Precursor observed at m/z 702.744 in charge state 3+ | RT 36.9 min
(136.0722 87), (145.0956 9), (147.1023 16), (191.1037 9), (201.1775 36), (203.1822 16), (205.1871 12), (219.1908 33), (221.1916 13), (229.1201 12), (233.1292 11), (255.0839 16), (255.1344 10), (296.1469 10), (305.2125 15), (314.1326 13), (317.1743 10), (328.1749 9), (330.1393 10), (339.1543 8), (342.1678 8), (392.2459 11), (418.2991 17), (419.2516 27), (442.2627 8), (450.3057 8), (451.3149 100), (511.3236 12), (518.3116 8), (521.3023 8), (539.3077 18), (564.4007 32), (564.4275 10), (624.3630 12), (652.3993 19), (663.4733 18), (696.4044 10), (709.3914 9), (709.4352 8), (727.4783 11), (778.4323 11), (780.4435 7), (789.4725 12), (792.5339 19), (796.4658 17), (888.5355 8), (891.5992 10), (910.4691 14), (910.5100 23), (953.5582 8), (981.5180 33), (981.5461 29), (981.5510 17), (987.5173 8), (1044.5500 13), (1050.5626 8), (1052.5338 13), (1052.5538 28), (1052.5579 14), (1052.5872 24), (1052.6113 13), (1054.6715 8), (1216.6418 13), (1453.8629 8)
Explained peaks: 451.31 y_1 +K[+304.2054], 564.40 y_2 +L, 663.47 y_3 +V, 891.60 y_5 +VE, 392.25 b_1 +[+304.2054]-S, 539.31 b_2 +F, 652.40 b_3 +L, 796.47 b_5 +GS, 910.51 b_6 +N, 981.52 b_7 +A, 1052.56 b_8 +A, 521.30 b_2-H2O, 778.43 b_5-H2O, 511.32 a_2, 330.14 GSNA internal, 305.21 intact tag
Best hit: [+304.2054]-SFLGSNAAYVEVLK[+304.2054]
Probability correct: 99%
Modifications: an iTRAQ 8-plex tag on the N-terminus and an iTRAQ 8-plex tag on K14 | Calculated monoisotopic mass: 2105.1982 Da | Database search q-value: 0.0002 | Protein match: Galactokinase (Ahy_B01g055503, A0A445AWB8) | Precursor neutral mass: 2105.210 Da | Order taken from the database: G4-S5, V10-E11

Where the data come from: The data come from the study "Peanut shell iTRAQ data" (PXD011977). Organism: Arachis hypogaea. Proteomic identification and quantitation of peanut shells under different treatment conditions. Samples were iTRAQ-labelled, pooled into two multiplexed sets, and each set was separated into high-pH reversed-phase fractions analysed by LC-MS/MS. The sample: run type: fraction series; material: shell; extract: high-pH reversed-phase peptide fraction; itraq channels: mixed treatment conditions. Enzyme: trypsin. The mass spectrometer was TripleTOF 5600.